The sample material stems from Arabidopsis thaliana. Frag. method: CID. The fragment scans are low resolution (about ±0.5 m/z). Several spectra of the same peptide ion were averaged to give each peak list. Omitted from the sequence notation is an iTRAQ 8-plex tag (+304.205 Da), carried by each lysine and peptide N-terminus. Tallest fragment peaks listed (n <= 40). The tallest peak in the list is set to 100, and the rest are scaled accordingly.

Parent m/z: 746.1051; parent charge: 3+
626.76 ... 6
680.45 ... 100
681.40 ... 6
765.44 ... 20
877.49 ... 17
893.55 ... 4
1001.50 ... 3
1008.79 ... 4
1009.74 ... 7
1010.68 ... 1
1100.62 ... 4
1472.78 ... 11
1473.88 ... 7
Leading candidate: QLIDQVVSTALPESK
Assignment confidence: fairly high
Close rivals: n/a
Modified residues: only the fixed ones
Molecular formula: C85[13C]14H170N24[15N]2O31
Share of listed intensity explained: 75%
Explained peaks:
626.76 ... 6 = n/a
680.45 ... 100 = b(10)^2
681.40 ... 6 = n/a
765.44 ... 20 = n/a
877.49 ... 17 = y(5)
893.55 ... 4 = n/a
1001.50 ... 3 = b(6)
1008.79 ... 4 = n/a
1009.74 ... 7 = n/a
1010.68 ... 1 = n/a
1100.62 ... 4 = b(7)
1472.78 ... 11 = b(11)
1473.88 ... 7 = b(11) 13C